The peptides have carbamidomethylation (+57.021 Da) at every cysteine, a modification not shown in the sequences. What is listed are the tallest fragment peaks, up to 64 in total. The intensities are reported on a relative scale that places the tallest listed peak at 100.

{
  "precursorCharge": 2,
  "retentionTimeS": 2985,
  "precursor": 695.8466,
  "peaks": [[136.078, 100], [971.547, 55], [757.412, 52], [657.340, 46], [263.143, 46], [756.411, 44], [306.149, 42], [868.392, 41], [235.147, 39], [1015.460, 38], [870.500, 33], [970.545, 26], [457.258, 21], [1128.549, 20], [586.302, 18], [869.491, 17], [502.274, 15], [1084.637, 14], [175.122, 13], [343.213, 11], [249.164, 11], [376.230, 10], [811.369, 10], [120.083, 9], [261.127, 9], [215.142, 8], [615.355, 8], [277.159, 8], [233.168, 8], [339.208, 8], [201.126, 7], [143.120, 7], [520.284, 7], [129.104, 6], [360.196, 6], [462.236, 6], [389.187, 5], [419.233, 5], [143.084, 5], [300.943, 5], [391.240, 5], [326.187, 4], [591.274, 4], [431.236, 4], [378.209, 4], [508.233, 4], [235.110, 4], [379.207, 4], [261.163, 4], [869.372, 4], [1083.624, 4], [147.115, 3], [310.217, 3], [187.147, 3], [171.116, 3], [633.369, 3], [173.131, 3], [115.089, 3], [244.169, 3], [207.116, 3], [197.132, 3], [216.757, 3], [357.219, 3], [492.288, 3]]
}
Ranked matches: {"VYLFGGYESAER": 0.99}
Modified residues: none
Formula: C64H91N15O20
Calculated mass: 1389.6565 Da
Explained intensity: 37%
Source protein: RNA-binding protein (CKN69_12105, A0A2R8A199)
Precursor neutral mass: 1389.679 Da
Order not shown by the fragments: V1-Y2, G6-Y7, S9-E11
Peak annotations: 175.122 y1+, 462.236 y4+, 591.274 y5+, 811.369 y7+, 868.392 y8+, 1015.460 y9+, 508.233 y9++, 1128.549 y10+, 263.143 b2+, 376.230 b3+, 235.147 a2+, 120.083 imm. F, 136.078 imm. Y
Likely co-fragmented peptide: AAYLTLVAENPAR, charge 2, m/z 694.89; its peaks: 143.084 b2+, 306.149 b3+, 343.213 y3+, 419.233 b4+, 457.258 y4+, 520.284 b5+, 586.302 y5+, 633.369 b6+, 657.340 y6+, 756.411 y7+, 869.491 y8+, 970.545 y9+, 1083.624 y10+

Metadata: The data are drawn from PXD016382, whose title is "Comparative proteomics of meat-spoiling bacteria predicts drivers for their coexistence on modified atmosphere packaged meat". Sample details: material: bacterial cells; medium: meat simulation medium; time: exponential growth phase. Digestion enzyme: trypsin. The mass spectrometer used was Q Exactive HF-X, with HCD as the fragmentation method.